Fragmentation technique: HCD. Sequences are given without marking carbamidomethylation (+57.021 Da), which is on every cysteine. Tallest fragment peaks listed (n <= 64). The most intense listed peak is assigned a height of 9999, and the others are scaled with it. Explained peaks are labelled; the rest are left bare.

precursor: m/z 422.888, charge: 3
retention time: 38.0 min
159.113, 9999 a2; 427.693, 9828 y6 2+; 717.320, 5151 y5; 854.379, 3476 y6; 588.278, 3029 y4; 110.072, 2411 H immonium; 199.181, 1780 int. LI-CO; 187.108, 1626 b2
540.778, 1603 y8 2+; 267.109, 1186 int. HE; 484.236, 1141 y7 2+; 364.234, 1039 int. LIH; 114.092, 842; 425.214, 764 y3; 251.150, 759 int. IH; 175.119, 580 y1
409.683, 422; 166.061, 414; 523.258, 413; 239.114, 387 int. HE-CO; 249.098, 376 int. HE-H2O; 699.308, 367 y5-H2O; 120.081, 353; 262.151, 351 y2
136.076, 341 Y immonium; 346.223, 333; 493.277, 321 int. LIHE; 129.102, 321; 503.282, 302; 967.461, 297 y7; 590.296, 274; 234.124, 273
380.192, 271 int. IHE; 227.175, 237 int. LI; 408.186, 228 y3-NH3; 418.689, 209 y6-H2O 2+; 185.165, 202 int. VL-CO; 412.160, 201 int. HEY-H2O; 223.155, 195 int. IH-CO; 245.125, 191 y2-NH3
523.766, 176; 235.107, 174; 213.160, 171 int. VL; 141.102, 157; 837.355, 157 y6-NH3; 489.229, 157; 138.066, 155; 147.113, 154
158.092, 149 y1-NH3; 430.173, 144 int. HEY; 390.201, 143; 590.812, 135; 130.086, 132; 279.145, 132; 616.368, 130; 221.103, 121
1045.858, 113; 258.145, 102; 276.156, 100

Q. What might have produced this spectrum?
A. SVLIHEYYSR (0.99)

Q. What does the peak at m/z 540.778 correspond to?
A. The peak at m/z 540.778 comes from y8 2+, that is, the last 8 residues (LIHEYYSR), charge 2+.

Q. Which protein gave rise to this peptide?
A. Eukaryotic translation initiation factor 3 subunit F (EIF3F, O00303), residues 183 to 192.

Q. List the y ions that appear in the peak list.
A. y1, y2, y3, y4, y5, y6, y7 and y8.

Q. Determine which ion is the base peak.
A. The ion a2 gives the peak at m/z 159.113; it corresponds to the first 2 residues (SV), charge 1+, minus CO.